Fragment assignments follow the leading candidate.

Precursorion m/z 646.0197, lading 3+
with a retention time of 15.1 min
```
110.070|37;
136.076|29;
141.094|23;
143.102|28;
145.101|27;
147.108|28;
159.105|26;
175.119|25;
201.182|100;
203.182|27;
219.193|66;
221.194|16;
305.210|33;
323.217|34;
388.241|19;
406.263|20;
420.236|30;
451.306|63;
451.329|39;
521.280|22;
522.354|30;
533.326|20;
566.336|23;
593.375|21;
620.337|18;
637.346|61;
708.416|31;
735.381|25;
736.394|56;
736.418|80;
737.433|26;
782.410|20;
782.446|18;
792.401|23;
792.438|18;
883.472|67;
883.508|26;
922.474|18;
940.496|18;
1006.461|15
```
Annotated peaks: 736.418 b5, 883.472 b6, 637.346 b4, 708.416 a5, 566.336 y2, 782.410 y4, 406.263 b1, 922.474 y6-H2O, 940.496 y6
Suggested sequence: [iTRAQ8plex]-TSSGVFISASEDK[iTRAQ8plex] 99%
PTMs: an iTRAQ 8-plex tag on the N-terminus and an iTRAQ 8-plex tag on K13
Theoretical neutral mass: 1935.0410 Da
Error: -1.9 ppm
Intensity explained: 26%
Bonds covered: 7 of 12
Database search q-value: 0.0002

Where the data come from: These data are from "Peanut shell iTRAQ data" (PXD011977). In terms of species, the sample is from Arachis hypogaea. Conditions of this sample: run type: fraction series; material: shell; extract: high-pH reversed-phase peptide fraction; itraq channels: mixed treatment conditions. Digest: trypsin. MS/MS acquired on TripleTOF 5600.